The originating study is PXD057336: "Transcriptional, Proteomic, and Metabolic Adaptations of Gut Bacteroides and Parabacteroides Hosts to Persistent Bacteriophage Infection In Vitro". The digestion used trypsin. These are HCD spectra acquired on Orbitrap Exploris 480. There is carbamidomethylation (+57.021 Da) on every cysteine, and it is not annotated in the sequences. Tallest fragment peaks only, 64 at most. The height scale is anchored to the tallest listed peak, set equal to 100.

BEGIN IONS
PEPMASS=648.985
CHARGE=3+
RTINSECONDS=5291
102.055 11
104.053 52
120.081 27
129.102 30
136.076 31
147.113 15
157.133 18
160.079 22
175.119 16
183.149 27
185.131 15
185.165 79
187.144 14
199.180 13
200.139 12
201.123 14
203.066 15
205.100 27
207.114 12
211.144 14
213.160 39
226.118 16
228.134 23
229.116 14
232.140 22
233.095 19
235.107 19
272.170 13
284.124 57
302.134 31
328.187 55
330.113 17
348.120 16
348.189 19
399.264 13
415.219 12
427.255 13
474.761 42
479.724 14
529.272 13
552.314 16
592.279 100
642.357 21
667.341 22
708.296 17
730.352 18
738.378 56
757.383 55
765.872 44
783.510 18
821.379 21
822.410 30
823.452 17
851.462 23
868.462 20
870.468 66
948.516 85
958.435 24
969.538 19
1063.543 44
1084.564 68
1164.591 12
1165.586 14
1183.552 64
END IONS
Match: DSVIAYLPQHLMTEDGR (very strong)
Elemental formula: C84H133N23O28S | Calculated mass: 1943.9411 Da | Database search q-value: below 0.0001 | Precursor neutral mass: 1943.933 Da
Peaks accounted for: 175.12 -> y1 | 232.14 -> y2 | 708.30 -> y6 | 821.38 -> y7 | 958.44 -> y8 | 479.72 -> y8 2+ | 1183.55 -> y10 | 592.28 -> y10 2+ | 730.35 -> y12 2+ | 765.87 -> y13 2+ | 822.41 -> y14 2+ | 203.07 -> b2 | 302.13 -> b3 | 415.22 -> b4 | 284.12 -> b3-H2O | 348.19 -> int(IAY) | 102.06 -> immonium E | 104.05 -> immonium M | 136.08 -> immonium Y
Apparently also in the isolation window: VLDVIDLEQPR, 2+, precursor 648.86. Ions: 213.16 -> b2 | 272.17 -> y2 | 328.19 -> b3 | 427.26 -> b4 | 529.27 -> y4 | 642.36 -> y5 | 757.38 -> y6 | 870.47 -> y7 | 969.54 -> y8 | 1084.56 -> y9